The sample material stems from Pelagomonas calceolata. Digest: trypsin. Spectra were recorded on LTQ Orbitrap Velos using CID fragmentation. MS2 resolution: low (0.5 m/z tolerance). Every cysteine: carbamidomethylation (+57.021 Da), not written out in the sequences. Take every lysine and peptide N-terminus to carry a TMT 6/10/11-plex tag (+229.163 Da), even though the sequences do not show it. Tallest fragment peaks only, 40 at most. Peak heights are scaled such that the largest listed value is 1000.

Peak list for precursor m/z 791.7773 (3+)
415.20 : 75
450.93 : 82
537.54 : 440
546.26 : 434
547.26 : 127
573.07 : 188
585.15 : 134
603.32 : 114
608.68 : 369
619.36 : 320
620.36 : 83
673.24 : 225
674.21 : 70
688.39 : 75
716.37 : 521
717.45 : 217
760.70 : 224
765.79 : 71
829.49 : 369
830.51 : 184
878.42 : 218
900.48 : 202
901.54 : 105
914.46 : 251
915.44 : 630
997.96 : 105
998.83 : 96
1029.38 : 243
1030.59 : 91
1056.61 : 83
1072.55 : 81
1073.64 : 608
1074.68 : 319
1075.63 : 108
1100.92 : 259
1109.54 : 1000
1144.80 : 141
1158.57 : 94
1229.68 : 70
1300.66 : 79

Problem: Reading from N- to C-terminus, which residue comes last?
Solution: R, arginine.

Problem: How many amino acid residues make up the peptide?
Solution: 18 residues in total.

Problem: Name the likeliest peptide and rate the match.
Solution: SNDGLLAEEAAPKPSFLR (99%)

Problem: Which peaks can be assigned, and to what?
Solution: y_5+ (619.36); y_7+ (1073.64); y_7++ (537.54); y_8+ (1144.80); y_8++ (573.07); y_9++ (608.68); y_10++ (673.24); y_15++ (914.46); b_3+ (546.26); b_4+ (603.32); b_5+ (716.37); b_6++ (415.20); b_7+ (900.48); b_7++ (450.93); b_9+ (1158.57); b_10+ (1229.68); b_11+ (1300.66); b_13++ (878.42); y_7-NH3+ (1056.61); a_5+ (688.39); b_6+ or y_13++ (829.49); b_3+ isotope (547.26); y_5+ isotope (620.36); b_5+ isotope (717.45); b_7+ isotope (901.54); y_7+ isotope (1074.68)